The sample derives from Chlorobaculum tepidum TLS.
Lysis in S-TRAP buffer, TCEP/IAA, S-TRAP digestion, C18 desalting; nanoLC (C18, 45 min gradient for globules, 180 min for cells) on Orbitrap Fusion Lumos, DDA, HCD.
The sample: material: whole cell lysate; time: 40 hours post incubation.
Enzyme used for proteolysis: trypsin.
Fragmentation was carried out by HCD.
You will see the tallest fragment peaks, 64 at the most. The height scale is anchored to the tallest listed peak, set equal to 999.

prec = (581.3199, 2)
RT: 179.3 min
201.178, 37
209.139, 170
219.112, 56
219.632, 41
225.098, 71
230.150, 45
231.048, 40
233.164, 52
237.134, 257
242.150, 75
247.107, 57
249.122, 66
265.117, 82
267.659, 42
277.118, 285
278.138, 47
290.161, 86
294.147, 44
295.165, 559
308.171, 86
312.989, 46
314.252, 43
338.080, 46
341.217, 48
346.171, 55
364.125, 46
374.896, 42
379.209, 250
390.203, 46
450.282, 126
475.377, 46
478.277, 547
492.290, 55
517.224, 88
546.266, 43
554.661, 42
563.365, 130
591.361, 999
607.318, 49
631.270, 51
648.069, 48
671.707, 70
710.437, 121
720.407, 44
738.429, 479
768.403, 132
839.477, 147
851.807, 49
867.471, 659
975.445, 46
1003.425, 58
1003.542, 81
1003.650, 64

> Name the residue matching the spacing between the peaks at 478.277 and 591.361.
A difference of 113.084 is observed; it matches leucine or isoleucine (L/I), residue mass 113.084.

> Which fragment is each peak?
a2 = 209.14; b2 = 237.13; int(VAA) = 242.15; int(FE-CO) = 249.12; int(FE) = 277.12; b3-H2O = 290.16; y2 = 295.17; b3 = 308.17; int(VAAV) = 341.22; b4 = 379.21; int(LFE) = 390.20; a5 = 450.28; b5 = 478.28; a6 = 563.37; b6 = 591.36; a7 = 710.44; b7 = 738.43; a8 = 839.48; b8 = 867.47

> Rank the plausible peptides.
HVAAVLFEYL - firm, 99%